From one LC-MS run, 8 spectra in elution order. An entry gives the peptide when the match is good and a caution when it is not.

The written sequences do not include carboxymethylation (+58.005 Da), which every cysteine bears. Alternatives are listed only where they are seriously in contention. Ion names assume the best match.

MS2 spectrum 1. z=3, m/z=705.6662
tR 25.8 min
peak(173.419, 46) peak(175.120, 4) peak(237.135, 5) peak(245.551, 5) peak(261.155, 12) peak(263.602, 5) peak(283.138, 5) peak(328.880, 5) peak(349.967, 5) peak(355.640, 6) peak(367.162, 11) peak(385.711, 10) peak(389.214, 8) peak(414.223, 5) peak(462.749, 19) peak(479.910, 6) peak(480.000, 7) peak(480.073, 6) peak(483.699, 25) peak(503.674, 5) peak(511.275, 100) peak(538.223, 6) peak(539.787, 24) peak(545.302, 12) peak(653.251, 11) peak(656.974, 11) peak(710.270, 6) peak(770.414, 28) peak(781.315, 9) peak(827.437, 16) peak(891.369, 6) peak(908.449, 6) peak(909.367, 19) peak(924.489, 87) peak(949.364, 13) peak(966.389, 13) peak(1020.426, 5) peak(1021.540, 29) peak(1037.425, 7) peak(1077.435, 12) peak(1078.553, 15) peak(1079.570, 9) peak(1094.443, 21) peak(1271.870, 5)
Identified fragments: y3 (261.155) | y4 (389.214) | y6 (545.302) | y8 (770.414) | y8(2+) (385.711) | y9 (827.437) | y9(2+) (414.223) | y10 (924.489) | y10(2+) (462.749) | y11 (1021.540) | y11(2+) (511.275) | y12 (1078.553) | y12(2+) (539.787) | b4 (283.138) | b9 (781.315) | b11 (909.367) | b12 (1037.425) | b13 (1094.443) | b11-H2O (891.369) | b13-NH3 (1077.435) | int. PGPD (367.162) | int. PGPDGN (538.223)
Candidates, best first:
- GAPGPDGNN(+0.98)GAQGPPGPQGVQGGK (confidence 80%)
- GAPGPDGN(+0.98)NGAQGPPGPQGVQGGK (confidence 10%)
Species: Homo sapiens; Neutral mass: 2113.977 Da

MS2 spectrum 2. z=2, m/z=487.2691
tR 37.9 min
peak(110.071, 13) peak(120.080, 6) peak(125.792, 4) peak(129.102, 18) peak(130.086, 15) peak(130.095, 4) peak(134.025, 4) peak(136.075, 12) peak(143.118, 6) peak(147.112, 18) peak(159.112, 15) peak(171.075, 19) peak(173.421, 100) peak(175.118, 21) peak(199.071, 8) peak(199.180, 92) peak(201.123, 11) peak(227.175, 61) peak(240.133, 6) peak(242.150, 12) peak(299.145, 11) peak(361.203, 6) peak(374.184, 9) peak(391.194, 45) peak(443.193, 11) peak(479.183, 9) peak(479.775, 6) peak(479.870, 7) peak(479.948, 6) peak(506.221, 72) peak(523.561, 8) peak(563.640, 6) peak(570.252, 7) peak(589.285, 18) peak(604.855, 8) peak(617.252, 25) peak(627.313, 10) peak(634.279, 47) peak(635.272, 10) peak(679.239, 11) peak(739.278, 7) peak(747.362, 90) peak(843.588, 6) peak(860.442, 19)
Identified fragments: y1 (175.118) | y3 (391.194) | y4 (506.221) | y5 (634.279) | y6 (747.362) | y6(2+) (374.184) | y7 (860.442) | b2 (227.175) | y5-NH3 (617.252) | a2 (199.180) | int. LQ (242.150)
Candidates, best first:
- LLLQN(+0.98)TDR (confidence 99%)
Species: Bos taurus; Neutral mass: 972.524 Da; Order taken from the database: T6-D7

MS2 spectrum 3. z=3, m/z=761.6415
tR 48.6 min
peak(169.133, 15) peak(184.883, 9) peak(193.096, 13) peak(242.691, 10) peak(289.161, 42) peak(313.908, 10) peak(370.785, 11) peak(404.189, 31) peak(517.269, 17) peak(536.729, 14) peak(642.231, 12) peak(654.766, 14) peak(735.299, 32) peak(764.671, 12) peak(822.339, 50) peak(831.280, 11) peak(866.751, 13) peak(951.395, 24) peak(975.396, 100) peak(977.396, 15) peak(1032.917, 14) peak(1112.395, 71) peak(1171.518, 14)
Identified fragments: y3 (289.161) | y4 (404.189) | y5 (517.269) | y8 (822.339) | y10 (1112.395) | y12(2+) (654.766) | b9 (975.396) | b10(2+) (536.729) | b11 (1171.518) | a2 (193.096)
Candidates, best first:
- GYIGTHCGQPVCESGCLN(+0.98)GGR (confidence 90%)
Species: Homo sapiens; Neutral mass: 2281.903 Da; Order taken from the database: G1-Q9, C12-E13, S14-C16, G19-R21

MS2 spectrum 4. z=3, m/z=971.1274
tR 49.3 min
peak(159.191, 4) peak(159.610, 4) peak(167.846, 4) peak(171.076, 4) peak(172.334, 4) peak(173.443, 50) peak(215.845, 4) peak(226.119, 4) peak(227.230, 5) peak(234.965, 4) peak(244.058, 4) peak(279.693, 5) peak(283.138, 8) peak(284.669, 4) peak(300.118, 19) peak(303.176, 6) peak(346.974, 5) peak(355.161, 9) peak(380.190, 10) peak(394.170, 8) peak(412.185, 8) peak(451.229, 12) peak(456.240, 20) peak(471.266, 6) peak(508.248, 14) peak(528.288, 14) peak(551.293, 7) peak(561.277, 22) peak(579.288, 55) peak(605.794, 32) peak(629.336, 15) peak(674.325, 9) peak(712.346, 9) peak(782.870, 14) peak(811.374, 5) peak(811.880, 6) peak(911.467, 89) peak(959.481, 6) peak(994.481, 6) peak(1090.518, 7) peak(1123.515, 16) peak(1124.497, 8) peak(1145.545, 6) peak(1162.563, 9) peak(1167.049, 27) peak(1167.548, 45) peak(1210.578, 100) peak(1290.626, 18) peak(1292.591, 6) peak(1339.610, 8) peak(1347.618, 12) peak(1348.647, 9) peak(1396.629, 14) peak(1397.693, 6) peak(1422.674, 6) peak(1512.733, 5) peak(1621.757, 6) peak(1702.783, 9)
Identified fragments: y3 (303.176) | y5 (471.266) | y6 (528.288) | y7 (629.336) | y10 (911.467) | y10(2+) (456.240) | y13 (1210.578) | y13(2+) (605.794) | y14 (1339.610) | y15 (1396.629) | y17(2+) (782.870) | y18 (1621.757) | y18(2+) (811.374) | y25(2+) (1167.049) | b5 (380.190) | b6 (451.229) | b7 (508.248) | b8 (579.288) | b14 (1162.563) | b15 (1290.626) | b8-H2O (561.277) | b14-NH3 (1145.545) | a8 (551.293) | int. P(+15.99)G (171.076) | int. PQ (226.119) | int. GPQ (283.138) | int. GEP(+15.99) (300.118) | int. PAGE (355.161) | y18(2+) iso1 (811.880) | y25(2+) iso1 (1167.548)
Candidates, best first:
- GPPGAAGAPGPQGFQGPAGEP(+15.99)GEPGQTGPAGAR (confidence 40%)
Neutral mass: 2910.360 Da

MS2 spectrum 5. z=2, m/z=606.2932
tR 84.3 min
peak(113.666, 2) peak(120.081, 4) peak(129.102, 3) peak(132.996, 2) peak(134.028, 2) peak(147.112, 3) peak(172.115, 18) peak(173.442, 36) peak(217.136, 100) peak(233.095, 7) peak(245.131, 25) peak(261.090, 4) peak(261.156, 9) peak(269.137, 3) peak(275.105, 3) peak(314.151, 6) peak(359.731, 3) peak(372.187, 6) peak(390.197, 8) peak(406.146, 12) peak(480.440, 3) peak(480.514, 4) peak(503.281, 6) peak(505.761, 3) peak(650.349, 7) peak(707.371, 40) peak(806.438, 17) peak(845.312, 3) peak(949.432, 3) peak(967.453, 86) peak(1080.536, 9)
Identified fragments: y1 (147.112) | y3 (261.156) | y4 (390.197) | y5 (503.281) | y6 (650.349) | y7 (707.371) | y8 (806.438) | y9 (967.453) | y10 (1080.536) | b2 (245.131) | b3 (406.146) | y1-H2O (129.102) | y4-H2O (372.187) | a2 (217.136) | int. CV-CO (233.095) | int. CV (261.090) | int. IC (275.105) | immonium F (120.081)
Candidates, best first:
- MICVGFLEGGK (confidence 99%)
Species: Sus scrofa; Neutral mass: 1210.572 Da; Specificity: one end was not made by the enzyme; Order taken from the database: none

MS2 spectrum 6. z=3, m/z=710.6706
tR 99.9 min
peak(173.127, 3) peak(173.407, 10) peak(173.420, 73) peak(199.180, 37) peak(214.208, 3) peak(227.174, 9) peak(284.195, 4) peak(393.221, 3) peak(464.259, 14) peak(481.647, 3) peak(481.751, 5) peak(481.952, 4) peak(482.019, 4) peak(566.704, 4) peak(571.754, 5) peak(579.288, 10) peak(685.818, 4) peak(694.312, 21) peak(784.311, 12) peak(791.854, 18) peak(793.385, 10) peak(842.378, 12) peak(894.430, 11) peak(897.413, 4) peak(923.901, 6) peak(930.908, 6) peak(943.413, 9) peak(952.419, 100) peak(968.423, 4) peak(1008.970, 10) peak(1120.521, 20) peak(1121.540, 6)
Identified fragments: y3 (393.221) | y4 (464.259) | y5 (579.288) | y6 (694.312) | y7 (793.385) | y8 (894.430) | y10 (1120.521) | y12(2+) (685.818) | y14(2+) (791.854) | y15(2+) (842.378) | y16(2+) (923.901) | y17(2+) (952.419) | y18(2+) (1008.970) | b2 (227.174) | b3 (284.195) | y17-H2O(2+) (943.413) | a2 (199.180)
Candidates, best first:
- IIGYTPDLDPETVDDAFAR, carrying a sodium ion in place of a proton (+21.982 Da) at an undetermined site (confidence 90%)
Species: Homo sapiens; Neutral mass: 2128.990 Da

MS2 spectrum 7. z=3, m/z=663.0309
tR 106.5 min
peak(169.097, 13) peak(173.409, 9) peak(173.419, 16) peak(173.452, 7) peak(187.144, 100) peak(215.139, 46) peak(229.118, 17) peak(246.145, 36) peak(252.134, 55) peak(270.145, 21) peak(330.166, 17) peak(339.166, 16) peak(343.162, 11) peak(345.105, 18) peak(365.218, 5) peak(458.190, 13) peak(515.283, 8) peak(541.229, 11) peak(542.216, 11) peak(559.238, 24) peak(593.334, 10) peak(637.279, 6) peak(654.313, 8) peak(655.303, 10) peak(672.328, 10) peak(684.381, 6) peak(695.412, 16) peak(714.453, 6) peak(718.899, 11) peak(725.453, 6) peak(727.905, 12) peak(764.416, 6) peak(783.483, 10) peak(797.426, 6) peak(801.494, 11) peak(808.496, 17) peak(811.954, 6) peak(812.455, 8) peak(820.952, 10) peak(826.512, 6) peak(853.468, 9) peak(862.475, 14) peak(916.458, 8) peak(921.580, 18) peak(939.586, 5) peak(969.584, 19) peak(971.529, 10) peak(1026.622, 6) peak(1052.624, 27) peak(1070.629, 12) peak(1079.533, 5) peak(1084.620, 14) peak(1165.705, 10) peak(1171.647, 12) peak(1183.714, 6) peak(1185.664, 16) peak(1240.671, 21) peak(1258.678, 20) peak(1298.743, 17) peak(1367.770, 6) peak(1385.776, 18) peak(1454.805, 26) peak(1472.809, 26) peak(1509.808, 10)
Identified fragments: y12 (1385.776) | b2 (215.139) | b14(2+) (764.416) | y12-H2O (1367.770) | y12-H2O(2+) (684.381) | b14-H2O (1509.808) | a2 (187.144)
Candidates, best first:
- LTSALDELLQATRDAGRR via the M+1 peak (confidence 30%)
Neutral mass: 1986.071 Da (M+1 peak)

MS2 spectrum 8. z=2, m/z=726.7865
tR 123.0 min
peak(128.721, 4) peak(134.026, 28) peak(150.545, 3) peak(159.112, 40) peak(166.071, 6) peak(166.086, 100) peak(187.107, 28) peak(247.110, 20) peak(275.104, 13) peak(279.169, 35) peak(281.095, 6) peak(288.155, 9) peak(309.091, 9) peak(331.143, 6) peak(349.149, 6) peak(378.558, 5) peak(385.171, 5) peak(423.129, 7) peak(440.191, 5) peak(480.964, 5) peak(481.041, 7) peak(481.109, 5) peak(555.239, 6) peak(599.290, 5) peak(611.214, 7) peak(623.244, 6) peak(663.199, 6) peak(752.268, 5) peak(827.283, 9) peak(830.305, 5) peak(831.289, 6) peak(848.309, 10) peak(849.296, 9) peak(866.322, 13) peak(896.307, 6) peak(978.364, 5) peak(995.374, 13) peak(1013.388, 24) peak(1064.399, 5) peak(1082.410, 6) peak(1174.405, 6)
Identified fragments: y1 (166.086) | y2 (279.169) | y3 (440.191) | b2 (187.107) | b3 (288.155) | b7 (752.268) | b8 (866.322) | b9 (1013.388) | b10 (1174.405) | b4-H2O (385.171) | b8-H2O (848.309) | b8-NH3 (849.296) | b9-H2O (995.374) | a2 (159.112) | int. CL-CO (247.110) | int. CL (275.104) | int. FC-CO (281.095) | int. FC (309.091) | int. SNF (349.149)
Candidates, best first:
- SVTDCTSNFCLF (confidence 99%)
Species: Bos taurus; Neutral mass: 1451.558 Da; Specificity: one end was not made by the enzyme; Order taken from the database: S1-V2, D4-S7

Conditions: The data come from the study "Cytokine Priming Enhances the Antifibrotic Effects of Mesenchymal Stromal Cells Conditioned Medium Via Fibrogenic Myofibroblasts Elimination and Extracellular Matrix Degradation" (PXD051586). The specimen is from Homo sapiens. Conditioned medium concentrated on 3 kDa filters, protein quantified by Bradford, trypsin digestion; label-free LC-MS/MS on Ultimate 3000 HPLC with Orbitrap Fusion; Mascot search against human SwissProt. Proteolytic enzyme: trypsin. Acquisition was done on Orbitrap Fusion.